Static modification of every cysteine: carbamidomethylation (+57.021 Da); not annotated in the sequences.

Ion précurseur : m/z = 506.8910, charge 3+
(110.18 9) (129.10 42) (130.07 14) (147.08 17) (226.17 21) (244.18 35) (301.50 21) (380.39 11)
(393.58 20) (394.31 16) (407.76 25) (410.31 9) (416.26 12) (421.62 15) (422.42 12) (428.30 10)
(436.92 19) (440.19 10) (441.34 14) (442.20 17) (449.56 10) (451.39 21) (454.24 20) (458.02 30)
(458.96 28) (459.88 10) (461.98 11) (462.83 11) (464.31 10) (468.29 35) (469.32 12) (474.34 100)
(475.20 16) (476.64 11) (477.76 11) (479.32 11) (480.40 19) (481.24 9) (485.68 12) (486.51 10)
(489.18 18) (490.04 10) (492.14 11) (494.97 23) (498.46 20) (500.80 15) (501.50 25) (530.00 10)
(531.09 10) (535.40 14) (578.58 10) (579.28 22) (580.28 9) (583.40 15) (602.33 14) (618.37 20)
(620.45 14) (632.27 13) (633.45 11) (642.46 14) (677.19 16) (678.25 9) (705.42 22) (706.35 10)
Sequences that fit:
1. HS(ph)LGSDHSSVSTPK - fairly high, 95%
Modified residues: phosphorylation on S2
Molecular formula: C59H96N19O26P
Precursor mass error: +0.0 ppm
Intensity explained: 34%
Bonds covered: 6 of 13
Measured neutral mass: 1517.651 Da
Residues the ladder does not order: H1-S5, S9-T12
Interpreted peaks: 129.10: y1-H2O, 147.08: y1, 226.17: y2-H2O, 244.18: y2, 407.76: b7++, 451.39: b8++, 474.34: p-H3PO4+++, 479.32: y9++, 579.28: b6-H3PO4, 580.28: b6-H3PO4 M+1, 618.37: y6, 677.19: b6, 705.42: y7, 706.35: y7 M+1

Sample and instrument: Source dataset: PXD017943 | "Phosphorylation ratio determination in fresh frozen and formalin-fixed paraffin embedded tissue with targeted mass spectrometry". Material from Homo sapiens was analysed. The sample: material: fresh frozen brain tissue; clinical group: normal brain. The spectra were recorded on Orbitrap Fusion Lumos. Expect fragment mass errors of up to 0.5 m/z.